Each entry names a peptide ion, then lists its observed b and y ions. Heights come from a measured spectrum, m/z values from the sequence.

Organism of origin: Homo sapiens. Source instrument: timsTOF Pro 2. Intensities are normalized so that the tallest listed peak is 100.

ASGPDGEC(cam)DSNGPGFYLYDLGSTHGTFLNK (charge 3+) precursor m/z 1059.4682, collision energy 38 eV
BEGIN PEAKS
261.156 (92.5) = y2
374.240 (58.8) = y3
428.178 (100.0) = b5
587.814 (30.0) = y11 2+
614.242 (88.7) = b7
645.328 (71.3) = y12 2+
679.377 (87.5) = y6
774.272 (77.5) = b8
889.299 (42.5) = b9
917.484 (96.2) = y8
976.331 (66.2) = b10
1015.505 (56.2) = y18 2+
1044.015 (68.7) = y19 2+
1061.537 (97.5) = y10
1101.037 (98.8) = y20 2+
1147.396 (61.2) = b12
1174.621 (13.7) = y11
END PEAKS

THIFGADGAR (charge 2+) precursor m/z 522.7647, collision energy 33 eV
BEGIN PEAKS
239.114 (79.1) = b2
303.178 (75.8) = y3
352.198 (100.0) = b3
546.263 (71.4) = y6
693.331 (80.2) = y7
806.416 (54.9) = y8
870.410 (48.3) = b9
END PEAKS

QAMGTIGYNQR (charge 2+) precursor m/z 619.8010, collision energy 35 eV
BEGIN PEAKS
331.143 (100.0) = b3
388.165 (41.1) = b4
580.284 (54.2) = y4
602.297 (67.3) = b6
637.305 (99.1) = y5
750.389 (95.3) = y6
851.437 (57.0) = y7
908.458 (83.2) = y8
1039.499 (30.8) = y9
1110.536 (36.5) = y10
END PEAKS

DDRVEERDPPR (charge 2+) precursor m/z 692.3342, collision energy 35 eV
BEGIN PEAKS
369.224 (100.0) = y3
615.273 (48.6) = b5
744.316 (20.0) = b6
900.417 (32.4) = b7
997.506 (41.9) = y8
1015.444 (97.1) = b8
END PEAKS

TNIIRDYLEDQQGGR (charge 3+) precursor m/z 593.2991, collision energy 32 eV
BEGIN PEAKS
216.098 (92.1) = b2
329.182 (80.3) = b3
545.279 (100.0) = y5
660.306 (15.8) = y6
713.394 (43.4) = b6
725.358 (73.7) = y12 2+
789.349 (84.2) = y7
876.457 (60.5) = b7
902.433 (73.7) = y8
1065.496 (31.6) = y9
END PEAKS